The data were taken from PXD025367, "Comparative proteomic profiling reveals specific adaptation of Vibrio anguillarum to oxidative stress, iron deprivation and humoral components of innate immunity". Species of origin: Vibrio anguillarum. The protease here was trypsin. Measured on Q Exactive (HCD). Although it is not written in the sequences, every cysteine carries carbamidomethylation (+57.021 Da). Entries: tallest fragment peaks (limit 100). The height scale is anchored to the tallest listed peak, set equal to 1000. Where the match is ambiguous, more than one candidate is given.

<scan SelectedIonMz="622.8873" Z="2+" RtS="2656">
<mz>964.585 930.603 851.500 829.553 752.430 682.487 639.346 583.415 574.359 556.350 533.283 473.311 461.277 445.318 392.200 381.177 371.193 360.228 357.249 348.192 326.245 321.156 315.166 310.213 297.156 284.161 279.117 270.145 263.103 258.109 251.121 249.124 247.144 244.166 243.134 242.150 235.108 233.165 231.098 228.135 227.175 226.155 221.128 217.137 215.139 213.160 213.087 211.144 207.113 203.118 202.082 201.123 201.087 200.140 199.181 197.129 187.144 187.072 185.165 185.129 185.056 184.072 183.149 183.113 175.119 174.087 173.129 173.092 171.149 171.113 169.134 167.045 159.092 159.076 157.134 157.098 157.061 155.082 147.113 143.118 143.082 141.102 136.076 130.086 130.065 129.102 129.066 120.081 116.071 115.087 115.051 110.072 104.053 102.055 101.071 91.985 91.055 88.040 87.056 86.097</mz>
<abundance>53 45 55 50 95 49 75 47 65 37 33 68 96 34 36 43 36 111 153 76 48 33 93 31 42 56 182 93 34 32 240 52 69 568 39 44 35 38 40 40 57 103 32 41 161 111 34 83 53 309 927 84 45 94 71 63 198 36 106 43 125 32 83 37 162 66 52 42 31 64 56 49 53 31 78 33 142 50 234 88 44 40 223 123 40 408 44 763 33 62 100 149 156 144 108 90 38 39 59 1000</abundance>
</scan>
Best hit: SNLTFVLILPK (0.99)
Error: +4.8 ppm
Cleavages seen: 8 of 10
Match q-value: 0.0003
From protein: Recombination-associated protein RdgC (rdgC, A0AAW4AAE8)
Residues: 122-132
Taxon: Vibrio anguillarum
Residues the ladder does not order: S1-N2
Assigned peaks:
86.097 immonium L/I
202.082 b2
120.081 immonium F
244.166 y2
129.102 y1-18
147.113 y1
357.249 y3
185.056 b2-17
130.086 y1-17
360.228 internal FVL
226.155 y2-18
461.277 internal LTFV
315.166 b3
348.192 internal TFV
473.311 internal FVLI
174.087 a2
87.056 immonium N
829.553 y7
682.487 y6
326.245 internal VLI
583.415 y5
930.603 y8
297.156 b3-18
184.072 b2-18